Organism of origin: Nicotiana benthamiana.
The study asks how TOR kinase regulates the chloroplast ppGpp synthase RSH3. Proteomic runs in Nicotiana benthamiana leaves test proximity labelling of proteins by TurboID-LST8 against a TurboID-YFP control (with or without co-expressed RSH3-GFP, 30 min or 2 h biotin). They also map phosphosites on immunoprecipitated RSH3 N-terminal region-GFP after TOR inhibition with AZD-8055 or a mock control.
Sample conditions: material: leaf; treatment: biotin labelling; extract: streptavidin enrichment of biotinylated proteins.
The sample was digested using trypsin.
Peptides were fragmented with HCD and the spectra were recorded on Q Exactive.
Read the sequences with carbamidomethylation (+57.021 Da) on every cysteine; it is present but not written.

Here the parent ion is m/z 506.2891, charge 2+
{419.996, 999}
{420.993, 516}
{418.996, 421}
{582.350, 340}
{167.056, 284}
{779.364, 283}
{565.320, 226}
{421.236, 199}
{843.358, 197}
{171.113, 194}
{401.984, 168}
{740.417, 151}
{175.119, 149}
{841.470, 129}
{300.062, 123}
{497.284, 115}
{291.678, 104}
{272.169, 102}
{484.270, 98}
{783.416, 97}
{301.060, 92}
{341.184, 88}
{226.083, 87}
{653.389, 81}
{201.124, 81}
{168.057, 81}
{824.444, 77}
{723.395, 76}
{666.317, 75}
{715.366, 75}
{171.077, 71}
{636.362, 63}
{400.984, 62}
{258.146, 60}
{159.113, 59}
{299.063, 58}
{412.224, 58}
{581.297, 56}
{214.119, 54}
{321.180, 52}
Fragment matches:
mz,ion
175.119,y1 +R
272.169,y2 +P
582.350,y5 +PGR
291.678,y5++
653.389,y6 +A
841.470,y8 +TS
421.236,y8++
171.113,b2 +GL
740.417,b8
565.320,y5-NH3
636.362,y6-NH3
723.395,y7-NH3
824.444,y8-NH3
341.184,b4-H2O
412.224,b5-H2O
497.284,p-H2O++
Best match: GLTSAPGRPR - 99%
Mods: none
Formula: C42H74N16O13
Calculated mass: 1010.5621 Da
Precursor error: +1.5 ppm
Matched intensity: 34%
Bond coverage: 5 of 9
Residues whose order the peaks leave open: G1-L2, T3-S4, P6-R8